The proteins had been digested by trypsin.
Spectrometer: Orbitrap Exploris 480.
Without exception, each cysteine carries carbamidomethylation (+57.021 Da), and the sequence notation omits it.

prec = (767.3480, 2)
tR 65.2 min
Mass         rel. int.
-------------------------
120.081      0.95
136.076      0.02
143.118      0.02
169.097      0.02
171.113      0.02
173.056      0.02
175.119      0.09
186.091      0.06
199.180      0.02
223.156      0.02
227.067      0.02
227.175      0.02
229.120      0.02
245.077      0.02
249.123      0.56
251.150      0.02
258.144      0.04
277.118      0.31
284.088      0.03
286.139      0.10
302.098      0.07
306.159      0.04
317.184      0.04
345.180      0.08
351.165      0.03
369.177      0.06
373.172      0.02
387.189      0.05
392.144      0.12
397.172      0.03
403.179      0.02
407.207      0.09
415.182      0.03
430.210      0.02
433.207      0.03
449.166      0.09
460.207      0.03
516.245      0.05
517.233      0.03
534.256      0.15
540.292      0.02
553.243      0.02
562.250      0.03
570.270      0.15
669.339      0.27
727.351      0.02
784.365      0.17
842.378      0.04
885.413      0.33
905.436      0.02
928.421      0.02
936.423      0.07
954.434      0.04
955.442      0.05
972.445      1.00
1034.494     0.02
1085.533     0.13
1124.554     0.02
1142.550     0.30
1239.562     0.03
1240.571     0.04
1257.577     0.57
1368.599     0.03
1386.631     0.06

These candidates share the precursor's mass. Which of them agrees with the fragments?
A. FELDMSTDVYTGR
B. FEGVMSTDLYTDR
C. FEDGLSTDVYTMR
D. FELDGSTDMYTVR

FEDGLSTDVYTMR (C).

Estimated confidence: secure
Peak identities:
120.081  Imm-F
136.076  Imm-Y
143.118  GL-CO internal
171.113  GL internal
173.056  DG internal
175.119  y1
227.067  ED-H2O internal
245.077  ED internal
249.123  a2
258.144  GLS internal
277.118  b2
284.088  EDG-H2O internal
286.139  DGL internal
302.098  EDG internal
306.159  y2
373.172  DGLS internal
392.144  b3
403.179  STDV internal
407.207  y3
415.182  EDGL internal
449.166  b4
534.256  a5
553.243  y4-NH3
562.250  b5
570.270  y4
669.339  y5
784.365  y6
885.413  y7
954.434  y8-H2O
955.442  y8-H2O isotope
972.445  y8
1085.533  y9
1142.550  y10
1239.562  y11-H2O
1240.571  y11-H2O isotope
1257.577  y11
1368.599  y12-H2O
1386.631  y12